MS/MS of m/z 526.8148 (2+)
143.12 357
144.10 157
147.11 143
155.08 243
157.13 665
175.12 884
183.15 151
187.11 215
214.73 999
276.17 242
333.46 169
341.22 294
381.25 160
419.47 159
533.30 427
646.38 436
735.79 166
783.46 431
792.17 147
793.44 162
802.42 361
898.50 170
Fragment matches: 175.12 -> y1 +R, 276.17 -> y2 +T, 533.30 -> y5 +TGV, 646.38 -> y6 +I, 783.46 -> y7 +H, 143.12 -> a2
ID: GLVHITGVTR
Confidence: very strong, 99%
Monoisotopic mass: 1051.6138 Da; Share of listed intensity explained: 39%; Backbone bonds with an ion: 5 of 9; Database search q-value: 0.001; From protein: Ribonuclease VapC2 (vapC2, P9WFB9); Protein positions: 32-41; Neutral mass: 1051.615 Da

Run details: The sample under study is from Mycobacterium tuberculosis. The sample: material: cells; medium: Middlebrook 7H9 with OADC; extract: whole-cell lysate, in-gel trypsin digest. Protease: trypsin. The experiment used Q Exactive as its mass spectrometer.